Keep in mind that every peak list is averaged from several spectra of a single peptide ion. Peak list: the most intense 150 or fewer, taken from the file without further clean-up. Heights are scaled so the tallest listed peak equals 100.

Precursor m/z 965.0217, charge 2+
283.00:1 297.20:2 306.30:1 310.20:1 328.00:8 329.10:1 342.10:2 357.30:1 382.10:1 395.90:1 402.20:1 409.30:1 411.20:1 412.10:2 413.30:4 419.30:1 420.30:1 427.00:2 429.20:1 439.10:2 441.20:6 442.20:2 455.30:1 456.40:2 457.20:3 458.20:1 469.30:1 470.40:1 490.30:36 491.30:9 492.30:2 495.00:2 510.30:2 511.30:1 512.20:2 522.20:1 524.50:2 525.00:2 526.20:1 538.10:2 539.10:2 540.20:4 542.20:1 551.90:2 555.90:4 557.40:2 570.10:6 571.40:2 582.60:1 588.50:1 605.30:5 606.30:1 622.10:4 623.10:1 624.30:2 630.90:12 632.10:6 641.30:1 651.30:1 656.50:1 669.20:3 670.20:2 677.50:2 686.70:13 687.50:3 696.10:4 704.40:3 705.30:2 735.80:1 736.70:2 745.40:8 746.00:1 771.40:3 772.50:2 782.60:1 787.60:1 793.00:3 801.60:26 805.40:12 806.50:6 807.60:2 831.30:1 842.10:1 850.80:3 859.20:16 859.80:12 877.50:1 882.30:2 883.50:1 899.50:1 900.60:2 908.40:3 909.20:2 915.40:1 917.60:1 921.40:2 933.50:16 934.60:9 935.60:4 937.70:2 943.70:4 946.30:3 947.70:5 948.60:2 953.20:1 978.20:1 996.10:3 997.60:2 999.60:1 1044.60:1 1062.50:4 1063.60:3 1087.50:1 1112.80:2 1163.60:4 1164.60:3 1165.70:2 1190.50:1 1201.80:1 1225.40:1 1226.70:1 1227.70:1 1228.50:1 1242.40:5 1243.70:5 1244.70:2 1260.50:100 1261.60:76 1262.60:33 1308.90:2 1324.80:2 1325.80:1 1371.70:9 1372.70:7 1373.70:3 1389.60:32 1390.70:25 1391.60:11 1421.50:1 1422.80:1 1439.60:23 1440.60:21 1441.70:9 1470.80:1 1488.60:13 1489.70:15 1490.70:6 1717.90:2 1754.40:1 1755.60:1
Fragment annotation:
490.30  y4
605.30  y5
704.40  y6
805.40  y7
933.50  y8
1062.50  y9
1163.60  y10
1260.50  y11
630.90  y11++
1389.60  y12
1488.60  y13
801.60  y14++
859.20  y15++
908.40  y16++
328.00  b3
441.20  b4
540.20  b5
669.20  b6
1439.60  b13
1242.40  y11-H2O
1371.70  y12-H2O
413.30  a4
442.20  b4 13C
491.30  y4 13C
606.30  y5 13C
670.20  b6 13C
705.30  y6 13C
806.50  y7 13C
934.60  y8 13C
1063.60  y9 13C
1164.60  y10 13C
1261.60  y11 13C
1390.70  y12 13C
1440.60  b13 13C
1489.70  y13 13C
Best candidate: LVDIVEPTEKTVDALMR - 99%
Formula: C84H145N21O28S
Monoisotopic mass: 1928.0289 Da
Bonds covered: 13 of 16
Protein: Small ribosomal subunit protein uS10 (rpsJ, P0A7R5)
Location: 73-89
Organism: Escherichia coli
Residues whose order the peaks leave open: A14-R17

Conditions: The sample is from Escherichia coli. Note that fragmentation was by CID. Fragments were measured at unit resolution, so match them within 0.5 m/z.